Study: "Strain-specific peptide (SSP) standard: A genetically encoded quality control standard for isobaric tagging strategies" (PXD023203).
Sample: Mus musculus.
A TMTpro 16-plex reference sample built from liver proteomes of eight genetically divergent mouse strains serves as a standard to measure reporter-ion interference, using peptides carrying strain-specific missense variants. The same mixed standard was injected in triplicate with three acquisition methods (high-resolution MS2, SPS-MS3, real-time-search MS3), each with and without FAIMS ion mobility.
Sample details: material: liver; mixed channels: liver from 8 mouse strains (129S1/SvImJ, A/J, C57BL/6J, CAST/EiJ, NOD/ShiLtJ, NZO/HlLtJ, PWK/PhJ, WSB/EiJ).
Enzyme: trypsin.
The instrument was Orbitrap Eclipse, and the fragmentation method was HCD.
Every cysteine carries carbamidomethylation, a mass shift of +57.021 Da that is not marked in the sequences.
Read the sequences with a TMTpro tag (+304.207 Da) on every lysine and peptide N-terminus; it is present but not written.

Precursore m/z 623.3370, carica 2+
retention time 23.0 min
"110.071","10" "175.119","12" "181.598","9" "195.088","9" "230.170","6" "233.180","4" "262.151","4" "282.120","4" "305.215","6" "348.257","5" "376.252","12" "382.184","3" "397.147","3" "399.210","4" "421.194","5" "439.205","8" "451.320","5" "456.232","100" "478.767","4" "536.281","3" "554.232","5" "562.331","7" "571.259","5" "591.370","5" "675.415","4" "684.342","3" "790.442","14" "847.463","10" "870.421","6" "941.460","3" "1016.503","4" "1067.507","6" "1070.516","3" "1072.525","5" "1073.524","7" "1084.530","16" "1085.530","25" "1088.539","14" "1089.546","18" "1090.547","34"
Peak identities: {"y1 +R": 175.119, "y2 +S": 262.151, "y3 +H": 399.210, "y4 +G": 456.232, "y5 +D": 571.259, "y6 +L": 684.342, "y7 +W": 870.421, "b1 +A": 376.252, "b2 +W": 562.331, "b3 +L": 675.415, "b4 +D": 790.442, "b5 +G": 847.463, "b7^2 +HS": 536.281, "y3-NH3": 382.184, "y4-NH3": 439.205, "y5-NH3": 554.232, "a1": 348.257, "internal GH": 195.088, "internal GHS": 282.120, "internal DGHS": 397.147, "immonium H": 110.071, "tag ion": 305.215}
Top hit: AWLDGHSR
Conf.: firm
Modifications: only the fixed ones | Mass error: +0.6 ppm | Matched intensity: 58% | Bonds covered: 7 of 7 | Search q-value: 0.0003 | Species: Mus musculus | Neutral mass: 1244.659 Da | Residues whose order the peaks leave open: none